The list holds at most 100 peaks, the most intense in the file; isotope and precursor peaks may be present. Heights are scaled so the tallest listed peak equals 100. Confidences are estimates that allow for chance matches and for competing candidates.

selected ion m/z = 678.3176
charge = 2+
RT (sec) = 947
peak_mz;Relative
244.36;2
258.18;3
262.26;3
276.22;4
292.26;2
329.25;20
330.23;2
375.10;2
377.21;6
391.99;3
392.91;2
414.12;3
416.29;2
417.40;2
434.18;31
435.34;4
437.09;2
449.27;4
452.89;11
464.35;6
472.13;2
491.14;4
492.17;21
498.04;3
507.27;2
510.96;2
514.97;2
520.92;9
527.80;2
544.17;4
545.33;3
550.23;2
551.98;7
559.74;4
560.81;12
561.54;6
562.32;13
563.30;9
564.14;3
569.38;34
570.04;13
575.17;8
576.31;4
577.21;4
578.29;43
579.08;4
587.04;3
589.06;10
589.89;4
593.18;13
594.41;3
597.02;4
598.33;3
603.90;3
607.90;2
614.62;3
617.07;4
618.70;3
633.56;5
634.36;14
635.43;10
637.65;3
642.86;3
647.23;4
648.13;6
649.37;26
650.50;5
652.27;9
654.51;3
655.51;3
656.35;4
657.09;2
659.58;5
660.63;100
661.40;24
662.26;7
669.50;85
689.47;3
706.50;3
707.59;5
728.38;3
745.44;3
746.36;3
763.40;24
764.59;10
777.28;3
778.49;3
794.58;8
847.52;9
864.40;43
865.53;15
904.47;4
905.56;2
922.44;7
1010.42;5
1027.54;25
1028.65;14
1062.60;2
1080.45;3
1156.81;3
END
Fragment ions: 258.18 y2-H2O, 276.22 y2, 329.25 b3, 377.21 y3, 416.29 y4-H2O, 434.18 y4, 435.34 y4 isotope, 492.17 b4, 562.32 y5, 569.38 y10-H2O^2+, 575.17 b5-H2O, 578.29 y10^2+, 593.18 b5, 649.37 y6, 650.50 y6 isotope, 669.50 precursor-H2O^2+, 745.44 y7-H2O, 746.36 y7-NH3, 763.40 y7, 764.59 y7 isotope, 777.28 b7-NH3, 864.40 y8, 865.53 y8 isotope, 904.47 b8-H2O, 905.56 b8-H2O isotope, 922.44 b8, 1027.54 y9, 1028.65 y9 isotope, 1080.45 b10
Top candidate: AEQYTNSQGTTR [99%]
Elemental formula: C54H86N18O23; Precursor mass error: +6.9 ppm; Explained intensity: 52%; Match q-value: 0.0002; Measured neutral mass: 1354.621 Da; Stretches of unproven order: A1-E2, T11-R12

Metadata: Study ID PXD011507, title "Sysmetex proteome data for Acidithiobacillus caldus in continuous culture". The sample comes from Acidithiobacillus caldus. Experimental condition: strain: DSM 8584; genome: GCF_000175575.2; setting: axenic continuous culture, 38 °C; medium: Mackintosh basal salt medium with 5 mM potassium tetrathionate, pH 2.0. Cleavage enzyme: trypsin. MS/MS on LTQ Orbitrap Elite, fragmentation by CID. Fragment m/z values are accurate only to about 0.5.